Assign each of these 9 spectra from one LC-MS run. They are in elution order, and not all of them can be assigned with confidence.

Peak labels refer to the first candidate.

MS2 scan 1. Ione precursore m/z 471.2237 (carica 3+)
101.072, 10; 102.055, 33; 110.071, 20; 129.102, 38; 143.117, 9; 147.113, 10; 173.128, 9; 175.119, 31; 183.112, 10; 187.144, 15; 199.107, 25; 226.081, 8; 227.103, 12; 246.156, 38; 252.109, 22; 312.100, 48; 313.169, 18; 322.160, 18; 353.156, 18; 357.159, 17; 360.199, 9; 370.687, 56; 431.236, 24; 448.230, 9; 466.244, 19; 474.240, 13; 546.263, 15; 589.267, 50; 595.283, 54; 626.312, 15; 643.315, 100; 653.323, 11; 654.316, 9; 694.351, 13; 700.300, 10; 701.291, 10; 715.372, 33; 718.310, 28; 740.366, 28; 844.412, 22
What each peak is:
175.119 → y1 +R
246.156 → y2 +A
360.199 → y3 +N
474.240 → y4 +N
589.267 → y5 +N(deam)
718.310 → y6 +E
252.109 → b2 +HN
353.156 → b3 +T
466.244 → b4 +L
595.283 → b5 +E
694.351 → b6 +V
700.300 → y6-H2O
701.291 → y6-NH3
448.230 → b4-H2O
102.055 → E immonium
110.071 → H immonium
Hits:
- HNTLEVEN(deam)NNAR, probability 95%

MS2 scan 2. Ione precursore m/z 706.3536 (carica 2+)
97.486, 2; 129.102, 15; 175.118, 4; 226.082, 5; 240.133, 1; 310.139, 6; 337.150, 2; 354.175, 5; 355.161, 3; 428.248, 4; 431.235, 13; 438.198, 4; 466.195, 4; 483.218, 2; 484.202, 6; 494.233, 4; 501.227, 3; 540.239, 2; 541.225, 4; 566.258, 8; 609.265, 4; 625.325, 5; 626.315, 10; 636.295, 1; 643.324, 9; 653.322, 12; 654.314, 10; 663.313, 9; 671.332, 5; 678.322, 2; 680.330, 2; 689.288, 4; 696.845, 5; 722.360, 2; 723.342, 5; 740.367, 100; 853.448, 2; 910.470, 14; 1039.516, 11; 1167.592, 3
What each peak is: no assignments
Hits: unknown

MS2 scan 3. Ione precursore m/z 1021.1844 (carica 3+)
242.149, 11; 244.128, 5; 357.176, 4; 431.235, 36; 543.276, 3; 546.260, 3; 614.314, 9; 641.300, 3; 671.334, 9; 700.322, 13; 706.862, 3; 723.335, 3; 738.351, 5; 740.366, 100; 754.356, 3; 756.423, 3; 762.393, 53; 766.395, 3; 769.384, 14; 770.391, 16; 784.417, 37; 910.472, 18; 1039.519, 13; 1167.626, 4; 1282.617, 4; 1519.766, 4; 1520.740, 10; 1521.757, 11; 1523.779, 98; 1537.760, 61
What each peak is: no assignments
Hits: unidentified

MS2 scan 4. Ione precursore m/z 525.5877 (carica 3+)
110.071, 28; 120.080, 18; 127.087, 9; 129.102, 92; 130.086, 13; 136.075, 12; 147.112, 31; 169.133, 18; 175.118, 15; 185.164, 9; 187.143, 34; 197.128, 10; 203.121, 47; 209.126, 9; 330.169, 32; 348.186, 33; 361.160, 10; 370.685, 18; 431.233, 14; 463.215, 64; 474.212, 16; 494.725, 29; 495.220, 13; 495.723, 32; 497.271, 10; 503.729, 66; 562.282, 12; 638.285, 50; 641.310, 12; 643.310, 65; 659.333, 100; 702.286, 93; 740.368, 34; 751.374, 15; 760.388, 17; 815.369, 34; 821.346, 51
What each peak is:
147.112 → y1 +K
348.186 → y3 +SN
463.215 → y4 +N(deam)
562.282 → y5 +V
659.333 → y6 +P
330.169 → y6²⁺
760.388 → y7 +T
361.160 → b3 +RM(ox)G
702.286 → b6 +PED
815.369 → b7 +I
129.102 → y1-H2O
130.086 → y1-NH3
638.285 → b6-CH4SO
751.374 → b7-CH4SO
Hits:
- RM(ox)GPEDITPVN(deam)SNK, probability 90%
- RM(ox)GPEDITPVNSN(deam)K, probability 5%

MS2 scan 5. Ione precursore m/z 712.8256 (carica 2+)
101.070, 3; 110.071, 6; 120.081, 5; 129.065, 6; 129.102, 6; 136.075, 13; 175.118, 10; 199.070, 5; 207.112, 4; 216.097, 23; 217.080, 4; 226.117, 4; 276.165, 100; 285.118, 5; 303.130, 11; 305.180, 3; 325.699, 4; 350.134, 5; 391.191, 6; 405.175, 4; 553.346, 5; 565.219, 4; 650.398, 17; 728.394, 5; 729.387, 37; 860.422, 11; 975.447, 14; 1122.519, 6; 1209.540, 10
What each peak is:
175.118 → y1 +R
276.165 → y2 +T
391.191 → y3 +N(deam)
729.387 → y6 +PQL
860.422 → y7 +M
975.447 → y8 +D
1122.519 → y9 +F
1209.540 → y10 +S
216.097 → b2 +TN
303.130 → b3 +S
565.219 → b5 +FD
199.070 → b2-NH3
285.118 → b3-H2O
217.080 → N(deam)T internal
226.117 → PQ internal
350.134 → SFD internal
101.070 → Q immonium
120.081 → F immonium
Hits:
- TNSFDMPQLN(deam)TR, probability 99%

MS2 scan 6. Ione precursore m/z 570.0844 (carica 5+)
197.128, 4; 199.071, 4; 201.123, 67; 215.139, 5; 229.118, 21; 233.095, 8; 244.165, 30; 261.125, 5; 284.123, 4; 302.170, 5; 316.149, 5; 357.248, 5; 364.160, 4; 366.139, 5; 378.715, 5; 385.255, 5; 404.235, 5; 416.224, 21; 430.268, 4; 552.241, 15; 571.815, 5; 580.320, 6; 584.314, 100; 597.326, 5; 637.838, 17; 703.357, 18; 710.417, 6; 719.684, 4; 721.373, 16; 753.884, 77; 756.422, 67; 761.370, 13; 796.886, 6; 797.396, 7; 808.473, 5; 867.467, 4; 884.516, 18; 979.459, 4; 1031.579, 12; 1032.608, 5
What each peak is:
416.224 → y4
584.314 → y6 +PA
721.373 → y7 +H
761.370 → y13²⁺
796.886 → y14²⁺ +A
229.118 → b2 +VE
316.149 → b3 +S
703.357 → y7-H2O
201.123 → a2
261.125 → LM(ox) internal
364.160 → PEH internal
Hits:
- VESILM(ox)SLPEHASWLYNHHPAPGSR picked at isotope +2, probability 90%

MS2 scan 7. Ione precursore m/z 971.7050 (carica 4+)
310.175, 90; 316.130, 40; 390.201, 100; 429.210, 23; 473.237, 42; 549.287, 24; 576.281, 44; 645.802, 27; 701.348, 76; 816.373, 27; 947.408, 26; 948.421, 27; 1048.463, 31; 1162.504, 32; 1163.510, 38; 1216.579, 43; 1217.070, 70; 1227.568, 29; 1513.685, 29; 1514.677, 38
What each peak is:
310.175 → y2 +YK
473.237 → y3 +Y
701.348 → y5 +EV
816.373 → y6 +D
947.408 → y7 +M
1048.463 → y8 +T
1162.504 → y9 +N
645.802 → y10²⁺ +K
390.201 → b3 +FLE
576.281 → b4 +W
1513.685 → b12
316.130 → EW internal
429.210 → LEW internal
1163.510 → y9 M+1
1514.677 → b12 M+1
Hits:
- FLEWISSYKEDDLSTHQGLDLDKNTMDEVYYK picked at isotope +1, probability 80%
- FLEWISSYKEDDLSTHQ(deam)GLDLDKNTMDEVYYK, probability 10%

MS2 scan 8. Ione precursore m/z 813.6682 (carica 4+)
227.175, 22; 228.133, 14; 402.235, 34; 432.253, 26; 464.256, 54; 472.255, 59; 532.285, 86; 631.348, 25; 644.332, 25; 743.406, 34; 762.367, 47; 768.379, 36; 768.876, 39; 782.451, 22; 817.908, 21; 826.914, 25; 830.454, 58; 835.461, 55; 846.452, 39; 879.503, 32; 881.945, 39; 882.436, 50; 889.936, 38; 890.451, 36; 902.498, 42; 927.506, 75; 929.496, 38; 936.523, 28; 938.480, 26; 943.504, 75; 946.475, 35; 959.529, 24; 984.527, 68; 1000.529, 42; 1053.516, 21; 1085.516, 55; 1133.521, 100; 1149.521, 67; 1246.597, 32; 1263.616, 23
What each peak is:
432.253 → y4
846.452 → y8
943.504 → y9 +P
472.255 → y9²⁺
1000.529 → y10 +G
1149.521 → y11 +C(mmts)
835.461 → b7
768.379 → b14²⁺
817.908 → b15²⁺ +V
881.945 → b16²⁺ +Q
938.480 → b17²⁺ +I
782.451 → y8-CH4SO
879.503 → y9-CH4SO
936.523 → y10-CH4SO
1085.516 → y11-CH4SO
768.876 → b14²⁺ M+1
Hits:
- DVIKEHLPAATMDNVQILIC(mmts)GPPAM(ox)VASVR picked at isotope +1, probability 50%
- DVIKEHLPAATM(ox)DNVQILIC(mmts)GPPAMVASVR picked at isotope +1, probability 35%

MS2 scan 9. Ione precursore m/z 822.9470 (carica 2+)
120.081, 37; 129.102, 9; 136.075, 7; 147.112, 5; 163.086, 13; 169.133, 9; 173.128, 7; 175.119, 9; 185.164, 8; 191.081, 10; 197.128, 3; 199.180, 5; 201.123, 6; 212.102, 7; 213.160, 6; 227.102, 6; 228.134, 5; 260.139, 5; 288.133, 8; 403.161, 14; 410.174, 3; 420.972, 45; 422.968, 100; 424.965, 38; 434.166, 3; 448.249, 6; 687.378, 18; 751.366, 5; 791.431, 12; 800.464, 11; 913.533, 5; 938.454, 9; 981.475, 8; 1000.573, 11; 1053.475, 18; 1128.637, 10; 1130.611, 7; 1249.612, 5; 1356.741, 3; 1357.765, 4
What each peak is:
175.119 → y1 +R
687.378 → y6
800.464 → y7 +L
913.533 → y8 +I
1000.573 → y9 +S
1128.637 → y10 +Q
1356.741 → y12 +DI
288.133 → b2 +TW
403.161 → b3 +D
260.139 → a2
Hits:
- TWDIQSILPTLSNR picked at isotope +1, probability 99%

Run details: In terms of species, the sample is from Saccharomyces cerevisiae. Sample conditions: material: whole cell lysate, affinity pulldown eluate; medium: YPD; time: mid-exponential phase. Cleavage enzyme: trypsin. Recorded on Q Exactive.